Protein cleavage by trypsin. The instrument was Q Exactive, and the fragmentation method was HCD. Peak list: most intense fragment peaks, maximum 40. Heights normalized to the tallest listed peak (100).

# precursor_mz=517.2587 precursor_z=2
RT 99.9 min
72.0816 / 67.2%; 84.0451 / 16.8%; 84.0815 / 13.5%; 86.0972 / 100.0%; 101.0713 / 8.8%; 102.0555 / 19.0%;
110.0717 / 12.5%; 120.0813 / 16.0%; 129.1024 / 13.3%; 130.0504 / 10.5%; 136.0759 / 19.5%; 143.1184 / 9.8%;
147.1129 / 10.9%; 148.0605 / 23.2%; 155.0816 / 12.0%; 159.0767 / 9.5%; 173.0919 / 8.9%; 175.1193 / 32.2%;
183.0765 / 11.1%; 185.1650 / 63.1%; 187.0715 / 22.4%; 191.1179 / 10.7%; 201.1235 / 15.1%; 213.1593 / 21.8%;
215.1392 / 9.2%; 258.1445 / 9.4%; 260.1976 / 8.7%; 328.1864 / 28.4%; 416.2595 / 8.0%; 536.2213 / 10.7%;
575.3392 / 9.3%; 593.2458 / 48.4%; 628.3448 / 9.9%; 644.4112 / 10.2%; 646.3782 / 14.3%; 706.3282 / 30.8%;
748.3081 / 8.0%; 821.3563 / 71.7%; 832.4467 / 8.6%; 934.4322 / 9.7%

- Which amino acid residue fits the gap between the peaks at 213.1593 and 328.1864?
  The peaks are 115.0271 apart, matching aspartate (D) with residue mass 115.0269.

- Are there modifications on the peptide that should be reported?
  The answer is yes: carbamidomethylation on C6.

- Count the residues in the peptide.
  Peptide length = 10 residues.

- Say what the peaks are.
  y1 +R (175.1193), y5 (536.2213), y6 +G (593.2458), y7 +L (706.3282), y8 +D (821.3563), y9 +L (934.4322), b2 +VL (213.1593), b3 +D (328.1864), a2 (185.1650), immonium V (72.0816), immonium L/I (86.0972)

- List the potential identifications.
  VLDLGC(cam)GSGR (prob. 0.99)

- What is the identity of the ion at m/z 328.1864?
  m/z 328.1864 = b3; the first 3 residues (VLD), charge 1+.

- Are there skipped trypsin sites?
  There are none.

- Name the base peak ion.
  The ion at m/z 86.0972 is immonium L/I, corresponding to the immonium ion of leucine or isoleucine.